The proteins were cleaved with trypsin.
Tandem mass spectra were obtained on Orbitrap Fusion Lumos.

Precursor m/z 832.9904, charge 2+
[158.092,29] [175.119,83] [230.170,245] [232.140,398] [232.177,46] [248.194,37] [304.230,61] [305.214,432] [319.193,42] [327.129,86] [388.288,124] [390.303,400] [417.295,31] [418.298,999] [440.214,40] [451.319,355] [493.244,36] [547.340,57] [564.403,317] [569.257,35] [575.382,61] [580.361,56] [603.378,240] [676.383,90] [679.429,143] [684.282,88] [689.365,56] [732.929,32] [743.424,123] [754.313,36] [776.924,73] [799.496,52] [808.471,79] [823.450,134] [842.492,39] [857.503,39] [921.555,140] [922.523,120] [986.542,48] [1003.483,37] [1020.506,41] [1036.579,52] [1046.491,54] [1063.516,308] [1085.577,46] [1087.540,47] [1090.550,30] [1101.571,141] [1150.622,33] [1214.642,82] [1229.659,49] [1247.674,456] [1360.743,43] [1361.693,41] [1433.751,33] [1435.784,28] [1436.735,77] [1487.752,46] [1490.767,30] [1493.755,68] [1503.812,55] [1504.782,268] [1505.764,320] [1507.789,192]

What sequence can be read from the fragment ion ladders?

The precursor's neutral mass is 1663.966 Da, given m/z 832.9904 and charge 2+.

Take water plus a proton (19.018) as the start and read the y series from the C-terminus:
y1 451.319: +432.301 = K(+304.21)
y2 564.403: +113.084 = L/I
y3 679.429: +115.026 = D
y4 808.471: +129.042 = E
y5 921.555: +113.084 = L/I
y6 1036.579: +115.024 = D
y7 1150.622: +114.043 = N
y8 1247.674: +97.052 = P
Step from the last y ion to MH+: 417.30 = L/I with the terminal +304.21

b series, read from the N-terminus, beginning at a proton (1.007):
b1 418.298: +417.291 = L/I with the terminal +304.21
b 857.503: +439.205 = an unresolved gap
b 986.542: +129.039 = E
b 1101.571: +115.029 = D
b 1214.642: +113.071 = L/I
MH+ - H2O - last b ion: 432.32 = K(+304.21)

The matched peptide is (tmtpro)-LPNDLEDLK(tmtpro), calculated mass 1663.964 Da. The steps do not tell L from I, so the letters chosen there are not shown by the ladders.

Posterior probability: 99%
Labelled peaks: 418.30 = b1, 1247.67 = y8, 305.21 = cleaved tag, 390.30 = a1, 451.32 = y1, 564.40 = y2, 679.43 = y3, 1101.57 = b7, 921.56 = y5, 684.28 = int(PNDLED), 327.13 = int(PND), 1214.64 = b8, 808.47 = y4, 1036.58 = y6, 1229.66 = y8-18, 986.54 = b6, 440.21 = int(PNDL), 857.50 = b5, 569.26 = int(PNDLE), 1150.62 = y7